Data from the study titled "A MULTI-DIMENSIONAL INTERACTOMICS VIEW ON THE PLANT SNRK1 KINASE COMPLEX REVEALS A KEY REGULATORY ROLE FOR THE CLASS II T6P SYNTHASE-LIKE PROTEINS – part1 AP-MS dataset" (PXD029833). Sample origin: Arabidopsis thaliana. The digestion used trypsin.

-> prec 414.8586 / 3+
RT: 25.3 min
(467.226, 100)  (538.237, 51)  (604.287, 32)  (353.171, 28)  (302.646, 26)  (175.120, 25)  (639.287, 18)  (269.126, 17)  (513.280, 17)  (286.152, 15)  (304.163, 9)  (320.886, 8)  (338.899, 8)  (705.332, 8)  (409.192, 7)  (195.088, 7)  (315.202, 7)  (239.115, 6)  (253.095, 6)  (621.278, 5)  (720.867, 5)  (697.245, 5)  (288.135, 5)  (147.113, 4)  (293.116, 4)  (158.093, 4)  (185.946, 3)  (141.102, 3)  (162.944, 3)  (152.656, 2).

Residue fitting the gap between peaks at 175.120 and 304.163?
Spacing 129.043 -> glutamate (E), residue mass 129.043.

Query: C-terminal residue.
It is arginine (R).

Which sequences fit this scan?
ERHDTHYER
Estimated probability: 99%

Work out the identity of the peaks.
158.093	y1-NH3+
175.120	y1+
239.115	internal-TH
253.095	internal-HD
269.126	b2-NH3+
286.152	b2+
293.116	internal-YE
302.646	y4++
304.163	y2+
353.171	y5++
467.226	y3+
538.237	b4+
604.287	y4+
621.278	b5-H2O+
639.287	b5+
705.332	y5+

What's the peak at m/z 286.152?
The signal at m/z 286.152 corresponds to b2+, namely the first 2 residues (ER), charge 1+.

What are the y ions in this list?
y1, y2, y3, y4 and y5.

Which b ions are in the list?
b2, b4 and b5.